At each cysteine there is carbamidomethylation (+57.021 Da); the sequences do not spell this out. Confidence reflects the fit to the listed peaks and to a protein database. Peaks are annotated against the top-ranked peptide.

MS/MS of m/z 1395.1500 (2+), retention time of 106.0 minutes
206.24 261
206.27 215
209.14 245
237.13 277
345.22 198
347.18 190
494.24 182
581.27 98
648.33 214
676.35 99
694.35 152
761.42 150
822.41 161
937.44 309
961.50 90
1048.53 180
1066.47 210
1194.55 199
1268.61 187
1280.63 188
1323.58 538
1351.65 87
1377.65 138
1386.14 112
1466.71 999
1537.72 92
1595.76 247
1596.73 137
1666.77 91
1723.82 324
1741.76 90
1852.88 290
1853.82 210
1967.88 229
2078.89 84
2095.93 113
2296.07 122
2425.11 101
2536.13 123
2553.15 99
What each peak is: 345.22: y3, 648.33: y6, 761.42: y7, 961.50: y9, 1048.53: y10, 1268.61: y12, 1466.71: y14, 1595.76: y15, 1666.77: y16, 1723.82: y17, 1852.88: y18, 1967.88: y19, 2095.93: y20, 2296.07: y22, 2425.11: y23, 2553.15: y24, 237.13: b2, 494.24: b4, 581.27: b5, 694.35: b6, 822.41: b7, 937.44: b8, 1066.47: b9, 1194.55: b11, 1323.58: b12, 1741.76: b16, 1351.65: y13-18, 2078.89: y20-17, 2536.13: y24-17, 347.18: b3-18, 676.35: b6-18, 209.14: a2, 1386.14: prec-18^2
Best match: HVQESLQDEGAEPTGYSAELSSEGIR [99%]
Calculated mass: 2788.2788 Da
Error: +2.4 ppm
Protein match: Ezrin (EZR, P15311)
Taxon: Homo sapiens

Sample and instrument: Sample species: Homo sapiens. Recorded for this sample: strain: OVISE; material: cultured cells; genotype: ARID1A mutant with tet-inducible wild-type ARID1A; treatment: doxycycline (ARID1A induction); dose: 1 µg/ml; time: 96 h; medium: RPMI 1640 with 10% fetal calf serum. Fragmented by HCD.